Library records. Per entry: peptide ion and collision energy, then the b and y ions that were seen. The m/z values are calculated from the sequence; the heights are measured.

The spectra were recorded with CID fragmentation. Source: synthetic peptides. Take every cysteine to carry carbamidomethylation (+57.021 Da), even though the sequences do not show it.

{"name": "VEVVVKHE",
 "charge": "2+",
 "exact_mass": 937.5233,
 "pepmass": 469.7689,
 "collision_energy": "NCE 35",
 "ms2": [[148.060, 4, "y1"], [229.118, 73, "b2"], [285.119, 24, "y2"], [327.713, 1, "b6 2+"], [328.187, 34, "b3"], [355.713, 64, "y6 2+"], [396.242, 8, "b7 2+"], [413.214, 15, "y3"], [420.235, 21, "y7 2+"], [427.255, 16, "b4"], [512.283, 38, "y4"], [526.324, 8, "b5"], [611.351, 56, "y5"], [654.419, 1, "b6"], [710.420, 100, "y6"], [791.477, 2, "b7"], [839.462, 5, "y7"]]}

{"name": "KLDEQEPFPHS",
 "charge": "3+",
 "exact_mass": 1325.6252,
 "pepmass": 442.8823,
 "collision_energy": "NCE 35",
 "ms2": [[242.186, 5, "b2"], [243.109, 2, "y2"], [292.645, 95, "y5 2+"], [307.661, 14, "b5 2+"], [340.162, 14, "y3"], [357.213, 9, "b3"], [372.182, 72, "b6 2+"], [420.709, 4, "b7 2+"], [421.196, 3, "y7 2+"], [485.717, 4, "y8 2+"], [486.256, 7, "b4"], [487.230, 5, "y4"], [494.243, 6, "b8 2+"], [543.230, 2, "y9 2+"], [584.283, 100, "y5"], [599.772, 2, "y10 2+"], [611.299, 3, "b10 2+"], [614.314, 21, "b5"], [713.325, 3, "y6"], [743.357, 36, "b6"]]}

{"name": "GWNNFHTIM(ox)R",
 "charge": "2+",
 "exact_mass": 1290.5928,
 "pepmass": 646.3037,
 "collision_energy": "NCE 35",
 "ms2": [[244.108, 17, "b2"], [322.154, 17, "y2"], [358.151, 6, "b3"], [435.238, 22, "y3"], [467.732, 11, "y7 2+"], [472.194, 39, "b4"], [524.753, 100, "y8 2+"], [536.286, 78, "y4"], [617.793, 11, "y9 2+"], [619.262, 50, "b5"], [673.345, 100, "y5"], [756.321, 67, "b6"], [820.413, 39, "y6"], [857.369, 22, "b7"], [934.456, 33, "y7"], [970.453, 17, "b8"], [1048.499, 22, "y8"], [1117.488, 11, "b9"]]}

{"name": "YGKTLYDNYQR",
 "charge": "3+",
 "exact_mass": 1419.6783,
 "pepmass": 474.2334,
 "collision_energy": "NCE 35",
 "ms2": [[175.119, 12, "y1"], [221.092, 7, "b2"], [233.624, 6, "y3 2+"], [282.163, 5, "b5 2+"], [290.646, 12, "y4 2+"], [303.178, 58, "y2"], [348.159, 17, "y5 2+"], [349.187, 48, "b3"], [363.695, 23, "b6 2+"], [421.208, 62, "b7 2+"], [429.691, 20, "y6 2+"], [450.235, 2, "b4"], [466.241, 69, "y3"], [486.233, 2, "y7 2+"], [536.757, 2, "y8 2+"], [559.761, 15, "b9 2+"], [563.319, 32, "b5"], [580.284, 49, "y4"], [600.804, 29, "y9 2+"], [623.791, 6, "b10 2+"], [629.315, 100, "y10 2+"], [695.311, 39, "y5"], [726.382, 20, "b6"], [841.409, 15, "b7"], [858.374, 5, "y6"], [955.452, 7, "b8"]]}

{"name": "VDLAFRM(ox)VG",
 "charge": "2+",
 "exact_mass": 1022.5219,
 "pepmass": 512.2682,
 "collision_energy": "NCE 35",
 "ms2": [[175.108, 4, "y2"], [215.103, 6, "b2"], [322.143, 2, "y3"], [328.187, 12, "b3"], [399.224, 12, "b4"], [405.221, 22, "y7 2+"], [425.218, 78, "b7 2+"], [462.734, 6, "y8 2+"], [474.752, 100, "b8 2+"], [478.244, 15, "y4"], [546.292, 4, "b5"], [625.313, 36, "y5"], [696.350, 27, "y6"], [702.393, 4, "b6"], [809.434, 14, "y7"], [849.429, 26, "b7"], [924.461, 3, "y8"]]}